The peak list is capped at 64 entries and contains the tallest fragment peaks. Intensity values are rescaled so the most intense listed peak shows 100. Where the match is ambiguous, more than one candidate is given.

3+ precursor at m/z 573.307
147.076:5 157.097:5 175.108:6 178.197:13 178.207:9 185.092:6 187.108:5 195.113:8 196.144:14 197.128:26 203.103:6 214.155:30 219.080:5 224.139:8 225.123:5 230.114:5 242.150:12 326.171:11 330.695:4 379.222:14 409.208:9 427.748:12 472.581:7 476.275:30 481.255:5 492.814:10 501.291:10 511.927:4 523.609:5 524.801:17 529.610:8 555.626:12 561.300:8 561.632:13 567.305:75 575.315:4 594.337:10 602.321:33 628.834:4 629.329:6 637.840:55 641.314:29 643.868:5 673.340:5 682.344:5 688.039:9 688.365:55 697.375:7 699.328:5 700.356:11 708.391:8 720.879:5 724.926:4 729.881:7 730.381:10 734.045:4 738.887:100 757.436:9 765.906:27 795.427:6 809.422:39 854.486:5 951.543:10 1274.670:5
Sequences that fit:
1. QITTASDNLRKETQL - 99%
Modifications: none; Chemical formula: C71H124N22O27; Monoisotopic mass: 1716.9006 Da; Backbone bonds with an ion: 7 of 14; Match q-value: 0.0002; Protein: Uncharacterized protein (LOC112291799, A0A2K1JIX3); Order taken from the database: A5-S6, N8-T13, Q14-L15
Annotated peaks: 175.108 = int(TT-CO), 185.092 = int(TT-H2O), 203.103 = int(TT), 214.155 = a2, 224.139 = b2-H2O, 225.123 = b2-NH3, 230.114 = int(TQ), 242.150 = b2, 326.171 = b3-NH3, 501.291 = y8++, 567.305 = precursor-H2O+++, 602.321 = b6, 628.834 = y11-H2O++, 629.329 = y11-NH3++, 637.840 = y11++, 688.365 = y12++, 699.328 = b7-H2O, 720.879 = b13-H2O++, 729.881 = b13++, 730.381 = b13++ isotope, 738.887 = y13++, 795.427 = y14++, 1274.670 = y11

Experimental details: The sample analysed here came from Physcomitrium patens. Endogenous peptide extraction as described previously; LC-MS/MS on a Q Exactive HF. Undigested sample; no protease applied. Mass spectrometer Q Exactive HF, fragmentation HCD.